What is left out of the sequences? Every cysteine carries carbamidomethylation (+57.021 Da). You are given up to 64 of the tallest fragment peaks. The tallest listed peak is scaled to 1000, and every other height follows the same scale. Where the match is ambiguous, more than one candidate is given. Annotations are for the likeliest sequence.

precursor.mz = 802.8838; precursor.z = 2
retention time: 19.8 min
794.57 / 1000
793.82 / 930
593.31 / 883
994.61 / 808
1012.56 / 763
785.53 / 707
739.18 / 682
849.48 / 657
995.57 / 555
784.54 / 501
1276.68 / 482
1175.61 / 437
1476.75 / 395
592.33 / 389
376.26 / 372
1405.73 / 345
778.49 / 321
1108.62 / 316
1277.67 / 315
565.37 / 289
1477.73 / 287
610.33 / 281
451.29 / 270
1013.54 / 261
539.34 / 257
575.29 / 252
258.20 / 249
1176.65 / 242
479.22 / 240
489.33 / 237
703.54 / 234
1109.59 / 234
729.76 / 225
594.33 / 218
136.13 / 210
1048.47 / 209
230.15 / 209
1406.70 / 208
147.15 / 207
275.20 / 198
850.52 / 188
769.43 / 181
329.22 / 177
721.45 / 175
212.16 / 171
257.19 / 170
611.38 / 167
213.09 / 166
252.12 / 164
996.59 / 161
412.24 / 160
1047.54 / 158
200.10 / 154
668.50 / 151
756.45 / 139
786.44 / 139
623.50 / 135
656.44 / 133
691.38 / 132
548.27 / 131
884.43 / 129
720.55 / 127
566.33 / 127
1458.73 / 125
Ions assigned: 793.82 (precursor-H2O^2) | 593.31 (b5) | 1012.56 (y9) | 739.18 (y13^2) | 849.48 (y8) | 1276.68 (y11) | 1175.61 (y10) | 1476.75 (y13) | 1405.73 (y12) | 778.49 (y7) | 1277.67 (y11 13C) | 565.37 (a5) | 1477.73 (y13 13C) | 1013.54 (y9 13C) | 575.29 (b5-H2O) | 258.20 (y2-H2O) | 1176.65 (y10 13C) | 489.33 (y4) | 703.54 (y12^2) | 594.33 (b5 13C) | 136.13 (imm(Y)) | 1406.70 (y12 13C) | 147.15 (y1) | 850.52 (y8 13C) | 329.22 (b3) | 412.24 (b4-H2O) | 200.10 (b2) | 756.45 (b6) | 691.38 (y6) | 1458.73 (b13)
Rank 1: KAETYYASSDRGEK
Confidence in the match: confident, 99%
Also possible: none in contention
PTMs: none | Chemical formula: C68H105N19O26 | Precursor mass error: +3.3 ppm

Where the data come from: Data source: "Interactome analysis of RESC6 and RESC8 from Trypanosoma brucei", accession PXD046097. Derived from Trypanosoma brucei. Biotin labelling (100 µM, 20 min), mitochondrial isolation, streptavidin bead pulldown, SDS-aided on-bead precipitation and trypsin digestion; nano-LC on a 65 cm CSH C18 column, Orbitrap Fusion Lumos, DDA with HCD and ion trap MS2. The sample: strain: procyclic form 29-13; material: mitochondrial extract; extract: streptavidin pulldown of biotinylated proteins; genotype: RESC8-TurboID, RESC14 RNAi. Protease used: trypsin. The instrument was Orbitrap Fusion Lumos, and the fragmentation method was HCD. Fragment tolerance: 0.5 m/z.